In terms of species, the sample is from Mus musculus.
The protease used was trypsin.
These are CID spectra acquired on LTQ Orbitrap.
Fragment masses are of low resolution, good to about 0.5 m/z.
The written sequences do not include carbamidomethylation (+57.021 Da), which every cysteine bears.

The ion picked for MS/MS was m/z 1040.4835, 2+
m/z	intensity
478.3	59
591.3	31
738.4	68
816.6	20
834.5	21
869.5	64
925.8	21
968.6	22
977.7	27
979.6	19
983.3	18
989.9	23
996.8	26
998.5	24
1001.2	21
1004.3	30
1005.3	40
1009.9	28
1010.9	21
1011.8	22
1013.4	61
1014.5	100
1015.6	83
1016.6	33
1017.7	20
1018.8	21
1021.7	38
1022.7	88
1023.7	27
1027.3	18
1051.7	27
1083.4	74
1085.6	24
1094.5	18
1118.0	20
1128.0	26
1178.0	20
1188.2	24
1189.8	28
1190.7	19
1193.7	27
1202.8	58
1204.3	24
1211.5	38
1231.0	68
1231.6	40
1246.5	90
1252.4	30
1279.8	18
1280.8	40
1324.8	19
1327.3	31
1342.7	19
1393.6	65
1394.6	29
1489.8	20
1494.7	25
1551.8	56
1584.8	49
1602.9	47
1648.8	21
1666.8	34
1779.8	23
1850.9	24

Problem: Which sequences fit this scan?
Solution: TQALDGTFYDVMFISTDR (99%)

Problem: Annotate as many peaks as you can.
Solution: y4 = 478.3; y5 = 591.3; y6 = 738.4; b8 = 834.5; y7 = 869.5; y8 = 968.6; b9-H2O = 979.6; y17(2+) = 989.9; y9 = 1083.4; b10-H2O = 1094.5; b11-H2O = 1193.7; b11 = 1211.5; y10 = 1246.5; b12 = 1342.7; y11 = 1393.6; y11 isotope = 1394.6; b13 = 1489.8; y12 = 1494.7; y13 = 1551.8; b14 = 1602.9; y14-H2O = 1648.8; y14 = 1666.8; y15 = 1779.8; y16 = 1850.9

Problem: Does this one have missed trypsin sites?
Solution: Zero.

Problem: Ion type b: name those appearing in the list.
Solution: b8, b11, b12, b13 and b14.